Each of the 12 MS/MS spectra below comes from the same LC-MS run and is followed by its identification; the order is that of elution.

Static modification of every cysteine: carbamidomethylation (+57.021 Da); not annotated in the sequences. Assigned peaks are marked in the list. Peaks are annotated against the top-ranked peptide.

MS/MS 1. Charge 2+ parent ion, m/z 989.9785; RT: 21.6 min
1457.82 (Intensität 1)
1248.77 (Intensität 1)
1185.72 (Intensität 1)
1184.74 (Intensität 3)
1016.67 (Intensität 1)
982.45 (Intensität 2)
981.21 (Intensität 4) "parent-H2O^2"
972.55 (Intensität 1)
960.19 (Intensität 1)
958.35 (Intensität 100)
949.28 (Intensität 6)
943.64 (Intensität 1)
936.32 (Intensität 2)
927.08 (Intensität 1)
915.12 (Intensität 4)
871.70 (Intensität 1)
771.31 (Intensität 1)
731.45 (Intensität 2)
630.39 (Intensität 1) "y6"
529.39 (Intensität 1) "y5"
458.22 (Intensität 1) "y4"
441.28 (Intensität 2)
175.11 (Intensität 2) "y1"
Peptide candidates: {"ASSELSRPSEM[Oxidation]GTTAPVSR": "probable, 90%"}
Mods: oxidation on M11 | Intensity explained: 7% | Measured neutral mass: 1977.942 Da | Order not fixed by the main ion series: A1-T13, P16-S18

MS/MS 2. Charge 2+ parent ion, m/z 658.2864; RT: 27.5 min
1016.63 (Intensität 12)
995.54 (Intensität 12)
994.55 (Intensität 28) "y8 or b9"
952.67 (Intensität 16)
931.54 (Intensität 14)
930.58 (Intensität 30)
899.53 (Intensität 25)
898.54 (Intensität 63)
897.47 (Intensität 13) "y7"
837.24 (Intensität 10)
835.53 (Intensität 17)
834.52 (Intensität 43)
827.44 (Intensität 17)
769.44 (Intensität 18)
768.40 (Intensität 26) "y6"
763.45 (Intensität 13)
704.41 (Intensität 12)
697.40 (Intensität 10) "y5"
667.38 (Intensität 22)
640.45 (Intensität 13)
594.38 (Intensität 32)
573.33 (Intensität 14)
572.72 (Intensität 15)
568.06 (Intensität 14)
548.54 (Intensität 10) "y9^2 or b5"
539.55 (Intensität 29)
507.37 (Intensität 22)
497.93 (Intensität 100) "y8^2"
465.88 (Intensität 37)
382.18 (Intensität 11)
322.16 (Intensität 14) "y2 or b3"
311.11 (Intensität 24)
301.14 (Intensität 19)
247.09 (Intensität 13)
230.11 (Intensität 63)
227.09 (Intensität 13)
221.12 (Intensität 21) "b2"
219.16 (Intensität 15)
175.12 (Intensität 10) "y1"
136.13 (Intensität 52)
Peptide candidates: {"YGTPEADM[Oxidation]IM[Oxidation]R": "confident, 99%"}
Mods: oxidation on M8 and oxidation on M10 | Intensity explained: 25% | Measured neutral mass: 1314.558 Da | Order not fixed by the main ion series: Y1-G2, D7-M10

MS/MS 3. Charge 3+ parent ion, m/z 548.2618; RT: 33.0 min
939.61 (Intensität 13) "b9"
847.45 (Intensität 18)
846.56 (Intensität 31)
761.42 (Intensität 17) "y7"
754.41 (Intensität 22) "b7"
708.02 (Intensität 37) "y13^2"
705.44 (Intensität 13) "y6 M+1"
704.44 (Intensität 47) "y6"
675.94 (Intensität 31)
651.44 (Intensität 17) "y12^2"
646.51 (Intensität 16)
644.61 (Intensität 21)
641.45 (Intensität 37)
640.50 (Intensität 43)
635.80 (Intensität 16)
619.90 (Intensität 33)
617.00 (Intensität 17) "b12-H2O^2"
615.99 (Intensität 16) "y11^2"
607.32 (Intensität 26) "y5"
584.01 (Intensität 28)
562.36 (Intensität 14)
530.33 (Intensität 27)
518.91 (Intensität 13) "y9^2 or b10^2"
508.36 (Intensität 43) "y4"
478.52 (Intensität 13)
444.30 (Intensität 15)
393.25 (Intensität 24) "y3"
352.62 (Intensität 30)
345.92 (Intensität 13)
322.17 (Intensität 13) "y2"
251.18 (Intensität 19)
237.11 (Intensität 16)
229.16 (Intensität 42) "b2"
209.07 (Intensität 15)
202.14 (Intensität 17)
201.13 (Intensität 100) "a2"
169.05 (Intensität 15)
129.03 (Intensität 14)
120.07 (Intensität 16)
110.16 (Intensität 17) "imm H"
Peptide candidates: {"DLLAHGM[Oxidation]QGPVDAM[Oxidation]R": "confident, 99%"}
Mods: oxidation on M7 and oxidation on M14 | Intensity explained: 49% | Measured neutral mass: 1641.764 Da | Order not fixed by the main ion series: D1-L2, H5-M7, M14-R15

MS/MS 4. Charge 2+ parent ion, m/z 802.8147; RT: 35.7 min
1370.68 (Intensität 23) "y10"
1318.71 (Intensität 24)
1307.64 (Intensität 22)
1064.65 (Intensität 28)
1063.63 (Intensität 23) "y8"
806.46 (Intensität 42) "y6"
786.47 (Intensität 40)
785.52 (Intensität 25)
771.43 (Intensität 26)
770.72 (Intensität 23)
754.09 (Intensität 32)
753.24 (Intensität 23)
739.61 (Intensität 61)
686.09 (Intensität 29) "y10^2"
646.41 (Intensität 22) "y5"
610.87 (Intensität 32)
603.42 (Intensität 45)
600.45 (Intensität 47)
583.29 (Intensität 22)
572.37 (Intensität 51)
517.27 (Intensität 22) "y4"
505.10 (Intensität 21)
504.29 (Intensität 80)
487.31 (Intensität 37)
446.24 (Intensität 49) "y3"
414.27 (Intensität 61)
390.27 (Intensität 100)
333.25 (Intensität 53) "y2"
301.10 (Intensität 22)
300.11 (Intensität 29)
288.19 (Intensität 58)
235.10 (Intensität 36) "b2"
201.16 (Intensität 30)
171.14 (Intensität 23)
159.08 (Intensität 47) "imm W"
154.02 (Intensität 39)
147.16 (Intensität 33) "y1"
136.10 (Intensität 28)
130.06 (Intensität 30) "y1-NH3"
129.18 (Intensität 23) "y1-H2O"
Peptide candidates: {"SM[Oxidation]CM[Oxidation]EQCEALWK": "confident, 99%"}
Mods: oxidation on M2 and oxidation on M4 | Intensity explained: 30% | Measured neutral mass: 1603.615 Da | Order not fixed by the main ion series: S1-M2, C3-M4, E5-Q6

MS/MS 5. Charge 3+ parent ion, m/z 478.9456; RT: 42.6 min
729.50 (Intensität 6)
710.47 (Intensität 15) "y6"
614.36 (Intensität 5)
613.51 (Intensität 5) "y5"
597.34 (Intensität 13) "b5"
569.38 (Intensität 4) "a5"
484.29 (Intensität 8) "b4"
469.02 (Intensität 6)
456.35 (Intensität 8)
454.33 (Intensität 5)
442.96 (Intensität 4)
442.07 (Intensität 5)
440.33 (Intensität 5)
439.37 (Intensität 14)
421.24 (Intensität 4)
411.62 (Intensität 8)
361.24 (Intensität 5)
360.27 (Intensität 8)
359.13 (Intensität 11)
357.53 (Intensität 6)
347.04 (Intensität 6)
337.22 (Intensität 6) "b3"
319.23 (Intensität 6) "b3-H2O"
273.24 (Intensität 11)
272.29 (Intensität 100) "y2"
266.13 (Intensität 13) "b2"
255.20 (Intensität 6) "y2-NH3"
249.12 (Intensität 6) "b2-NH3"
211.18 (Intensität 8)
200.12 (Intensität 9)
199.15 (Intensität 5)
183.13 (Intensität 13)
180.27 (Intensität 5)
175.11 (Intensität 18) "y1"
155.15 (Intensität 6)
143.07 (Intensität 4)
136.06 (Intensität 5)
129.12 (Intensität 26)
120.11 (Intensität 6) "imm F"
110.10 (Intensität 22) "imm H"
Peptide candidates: {"HQAFLKPLIDPR": "confident, 99%"}
Mods: none | Intensity explained: 53% | Measured neutral mass: 1433.815 Da | Order not fixed by the main ion series: H1-Q2, L8-D10

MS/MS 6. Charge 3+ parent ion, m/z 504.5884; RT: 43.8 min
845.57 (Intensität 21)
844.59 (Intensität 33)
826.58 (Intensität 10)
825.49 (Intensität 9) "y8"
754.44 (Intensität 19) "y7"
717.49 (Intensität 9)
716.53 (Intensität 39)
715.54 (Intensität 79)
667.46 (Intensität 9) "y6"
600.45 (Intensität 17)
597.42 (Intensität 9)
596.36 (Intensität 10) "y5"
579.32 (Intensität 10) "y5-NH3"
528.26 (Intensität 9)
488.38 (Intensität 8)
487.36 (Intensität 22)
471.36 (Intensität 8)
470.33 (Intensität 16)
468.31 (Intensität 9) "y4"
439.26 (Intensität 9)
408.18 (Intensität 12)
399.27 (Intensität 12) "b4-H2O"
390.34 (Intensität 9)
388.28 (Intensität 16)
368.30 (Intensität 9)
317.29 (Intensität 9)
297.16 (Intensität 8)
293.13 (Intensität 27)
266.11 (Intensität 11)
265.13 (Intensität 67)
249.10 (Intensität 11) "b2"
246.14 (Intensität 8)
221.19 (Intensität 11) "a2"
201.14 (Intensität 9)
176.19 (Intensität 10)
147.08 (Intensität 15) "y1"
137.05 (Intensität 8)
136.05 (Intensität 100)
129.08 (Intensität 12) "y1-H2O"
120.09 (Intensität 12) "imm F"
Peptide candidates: {"FTPAGAAAASAQSSFK": "probable, 90%"}
Mods: none | Intensity explained: 19% | Measured neutral mass: 1510.743 Da | Order not fixed by the main ion series: F1-T2, P3-A8, S13-F15

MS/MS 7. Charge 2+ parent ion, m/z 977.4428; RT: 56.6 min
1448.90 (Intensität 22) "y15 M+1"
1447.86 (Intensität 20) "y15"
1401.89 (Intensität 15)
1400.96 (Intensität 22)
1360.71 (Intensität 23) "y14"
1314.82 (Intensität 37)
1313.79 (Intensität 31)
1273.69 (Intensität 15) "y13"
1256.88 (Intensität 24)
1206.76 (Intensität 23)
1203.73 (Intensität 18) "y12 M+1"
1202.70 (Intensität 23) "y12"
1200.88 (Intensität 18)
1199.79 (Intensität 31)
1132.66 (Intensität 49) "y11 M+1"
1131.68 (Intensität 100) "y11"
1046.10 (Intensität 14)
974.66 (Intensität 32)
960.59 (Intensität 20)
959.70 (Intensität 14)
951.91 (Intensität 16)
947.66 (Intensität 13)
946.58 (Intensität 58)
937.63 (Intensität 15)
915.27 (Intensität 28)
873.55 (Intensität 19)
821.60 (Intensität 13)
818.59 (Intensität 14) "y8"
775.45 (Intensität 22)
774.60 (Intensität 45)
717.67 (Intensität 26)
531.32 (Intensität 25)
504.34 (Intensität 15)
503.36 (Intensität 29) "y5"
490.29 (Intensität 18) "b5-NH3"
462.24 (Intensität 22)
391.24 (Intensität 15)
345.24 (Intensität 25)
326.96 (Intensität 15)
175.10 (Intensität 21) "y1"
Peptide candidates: {"GGDNYSSAAPSEISDGLTGR": "probable, 90%"}
Mods: none | Intensity explained: 35% | Measured neutral mass: 1952.871 Da | Order not fixed by the main ion series: G1-Y5, P10-E12, I13-D15, G16-G19

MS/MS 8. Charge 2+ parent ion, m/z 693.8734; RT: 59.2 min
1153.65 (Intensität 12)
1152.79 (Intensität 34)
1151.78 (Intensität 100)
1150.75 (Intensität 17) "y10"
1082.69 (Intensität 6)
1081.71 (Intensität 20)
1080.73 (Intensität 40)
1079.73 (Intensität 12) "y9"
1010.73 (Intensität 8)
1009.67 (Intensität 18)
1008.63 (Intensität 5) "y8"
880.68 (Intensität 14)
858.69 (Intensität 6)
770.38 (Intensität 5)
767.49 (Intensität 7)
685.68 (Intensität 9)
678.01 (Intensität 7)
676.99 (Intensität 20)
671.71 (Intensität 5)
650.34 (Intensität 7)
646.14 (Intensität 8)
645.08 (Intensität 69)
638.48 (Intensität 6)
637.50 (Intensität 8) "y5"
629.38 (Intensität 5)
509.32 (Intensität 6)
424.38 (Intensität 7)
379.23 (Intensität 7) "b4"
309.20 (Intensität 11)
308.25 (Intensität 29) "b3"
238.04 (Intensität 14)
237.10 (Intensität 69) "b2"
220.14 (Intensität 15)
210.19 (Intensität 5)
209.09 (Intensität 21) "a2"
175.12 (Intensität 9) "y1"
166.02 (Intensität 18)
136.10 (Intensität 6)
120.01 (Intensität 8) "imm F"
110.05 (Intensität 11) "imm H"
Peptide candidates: {"VHAAELETIFTR": "probable, 90%"}
Mods: none | Intensity explained: 29% | Measured neutral mass: 1385.732 Da | Order not fixed by the main ion series: V1-H2, E5-E7, T8-T11

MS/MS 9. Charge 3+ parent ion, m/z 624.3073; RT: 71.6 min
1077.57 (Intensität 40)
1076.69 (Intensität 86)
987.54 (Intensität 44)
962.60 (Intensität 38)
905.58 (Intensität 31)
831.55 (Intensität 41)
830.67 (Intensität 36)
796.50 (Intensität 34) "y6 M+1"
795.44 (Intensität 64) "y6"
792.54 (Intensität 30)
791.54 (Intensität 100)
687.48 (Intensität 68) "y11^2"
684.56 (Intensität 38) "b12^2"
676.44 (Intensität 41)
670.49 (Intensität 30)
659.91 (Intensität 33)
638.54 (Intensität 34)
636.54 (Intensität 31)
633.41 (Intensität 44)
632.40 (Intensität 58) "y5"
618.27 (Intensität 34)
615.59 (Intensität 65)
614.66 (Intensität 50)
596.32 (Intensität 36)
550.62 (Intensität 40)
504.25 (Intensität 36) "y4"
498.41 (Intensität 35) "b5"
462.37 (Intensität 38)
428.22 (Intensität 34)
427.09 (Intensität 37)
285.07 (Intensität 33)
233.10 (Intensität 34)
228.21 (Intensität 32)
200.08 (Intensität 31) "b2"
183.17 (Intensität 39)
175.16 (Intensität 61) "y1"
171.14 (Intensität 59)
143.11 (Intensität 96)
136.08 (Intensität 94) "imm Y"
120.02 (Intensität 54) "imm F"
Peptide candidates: {"AQANLPFGNYYQTVER": "probable, 90%"}
Mods: none | Intensity explained: 31% | Measured neutral mass: 1869.900 Da | Order not fixed by the main ion series: A1-Q2, A3-L5, P6-Y10, T13-E15

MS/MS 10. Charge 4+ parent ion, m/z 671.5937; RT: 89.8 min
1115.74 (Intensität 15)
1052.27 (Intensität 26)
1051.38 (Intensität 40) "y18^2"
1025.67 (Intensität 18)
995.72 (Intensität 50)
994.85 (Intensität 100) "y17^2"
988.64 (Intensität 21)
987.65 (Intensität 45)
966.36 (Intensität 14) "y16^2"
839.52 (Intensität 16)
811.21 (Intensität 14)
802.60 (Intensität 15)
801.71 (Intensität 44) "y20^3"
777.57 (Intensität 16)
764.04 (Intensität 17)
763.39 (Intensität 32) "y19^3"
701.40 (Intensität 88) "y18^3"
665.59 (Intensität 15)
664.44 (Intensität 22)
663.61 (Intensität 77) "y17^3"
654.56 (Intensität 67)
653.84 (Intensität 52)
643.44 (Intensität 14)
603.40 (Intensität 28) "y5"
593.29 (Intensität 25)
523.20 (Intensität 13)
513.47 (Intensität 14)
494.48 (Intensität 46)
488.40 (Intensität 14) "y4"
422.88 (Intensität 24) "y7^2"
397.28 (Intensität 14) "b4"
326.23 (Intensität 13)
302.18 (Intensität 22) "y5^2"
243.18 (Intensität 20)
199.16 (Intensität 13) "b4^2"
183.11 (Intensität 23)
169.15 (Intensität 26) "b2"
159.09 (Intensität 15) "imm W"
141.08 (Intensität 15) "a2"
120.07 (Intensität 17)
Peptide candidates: {"APIDWIGCDNPRVESEIKDLISR": "probable, 90%"}
Mods: only the fixed ones | Intensity explained: 49% | Measured neutral mass: 2682.346 Da | Order not fixed by the main ion series: A1-P2, C8-E16, I17-K18, L20-R23

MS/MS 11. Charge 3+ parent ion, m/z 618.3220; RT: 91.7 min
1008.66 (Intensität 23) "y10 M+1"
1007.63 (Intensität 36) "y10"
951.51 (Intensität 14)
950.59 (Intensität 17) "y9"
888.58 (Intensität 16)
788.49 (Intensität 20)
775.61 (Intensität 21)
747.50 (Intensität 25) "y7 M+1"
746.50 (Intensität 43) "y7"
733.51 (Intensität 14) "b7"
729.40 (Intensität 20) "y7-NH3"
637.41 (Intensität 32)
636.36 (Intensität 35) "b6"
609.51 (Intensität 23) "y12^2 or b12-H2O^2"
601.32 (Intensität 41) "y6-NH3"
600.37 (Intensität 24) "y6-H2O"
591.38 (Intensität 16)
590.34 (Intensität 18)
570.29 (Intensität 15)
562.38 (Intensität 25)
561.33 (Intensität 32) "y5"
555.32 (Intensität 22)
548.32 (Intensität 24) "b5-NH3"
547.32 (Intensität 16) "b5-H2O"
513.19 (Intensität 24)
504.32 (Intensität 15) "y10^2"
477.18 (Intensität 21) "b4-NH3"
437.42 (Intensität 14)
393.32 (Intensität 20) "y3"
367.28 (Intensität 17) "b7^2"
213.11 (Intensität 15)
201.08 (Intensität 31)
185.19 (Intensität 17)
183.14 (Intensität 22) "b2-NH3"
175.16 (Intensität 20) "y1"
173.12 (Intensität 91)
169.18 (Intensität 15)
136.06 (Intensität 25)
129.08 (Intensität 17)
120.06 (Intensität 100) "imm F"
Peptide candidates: {"QAFFAAPLGGFQGPAFAR": "probable, 90%"}
Mods: none | Intensity explained: 57% | Measured neutral mass: 1851.944 Da | Order not fixed by the main ion series: Q1-A6, G10-F11, Q12-G13, P14-A15, F16-A17

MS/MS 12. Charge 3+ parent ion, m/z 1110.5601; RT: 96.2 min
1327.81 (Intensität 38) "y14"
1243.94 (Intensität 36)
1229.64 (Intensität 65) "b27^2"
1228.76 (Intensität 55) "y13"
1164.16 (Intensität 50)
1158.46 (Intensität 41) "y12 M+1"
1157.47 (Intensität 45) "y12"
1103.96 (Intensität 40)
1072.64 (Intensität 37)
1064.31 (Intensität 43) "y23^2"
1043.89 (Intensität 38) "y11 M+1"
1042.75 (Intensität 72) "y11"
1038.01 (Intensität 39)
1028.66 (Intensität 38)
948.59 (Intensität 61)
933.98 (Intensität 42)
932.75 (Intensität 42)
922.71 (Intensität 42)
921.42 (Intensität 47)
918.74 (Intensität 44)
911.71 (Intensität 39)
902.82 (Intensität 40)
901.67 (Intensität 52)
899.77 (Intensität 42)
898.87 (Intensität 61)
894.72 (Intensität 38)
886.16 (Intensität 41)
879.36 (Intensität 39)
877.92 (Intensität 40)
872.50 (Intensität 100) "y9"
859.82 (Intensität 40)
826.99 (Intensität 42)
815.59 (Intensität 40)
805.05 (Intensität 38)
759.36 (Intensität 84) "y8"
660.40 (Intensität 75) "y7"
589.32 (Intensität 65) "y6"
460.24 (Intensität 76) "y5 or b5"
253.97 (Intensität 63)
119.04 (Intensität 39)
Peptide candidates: {"SLSTAVASPTAGCLGAAVGETTVADGLLVAEGGGNR": "probable, 90%"}
Mods: only the fixed ones | Intensity explained: 40% | Measured neutral mass: 3328.658 Da | Order not fixed by the main ion series: S1-C13, L14-T22, G26-L27, E31-R36

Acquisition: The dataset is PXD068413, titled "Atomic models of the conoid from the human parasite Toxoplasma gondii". The origin of the sample is Toxoplasma gondii. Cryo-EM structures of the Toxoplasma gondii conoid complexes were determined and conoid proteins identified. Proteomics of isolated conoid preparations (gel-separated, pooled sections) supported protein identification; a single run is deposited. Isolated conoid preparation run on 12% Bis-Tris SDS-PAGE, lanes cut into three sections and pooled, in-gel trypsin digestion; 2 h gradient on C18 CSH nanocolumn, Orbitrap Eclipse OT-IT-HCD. The peptides come from proteins digested with trypsin. Instrument: Orbitrap Eclipse. Fragment masses are of low resolution, good to about 0.5 m/z.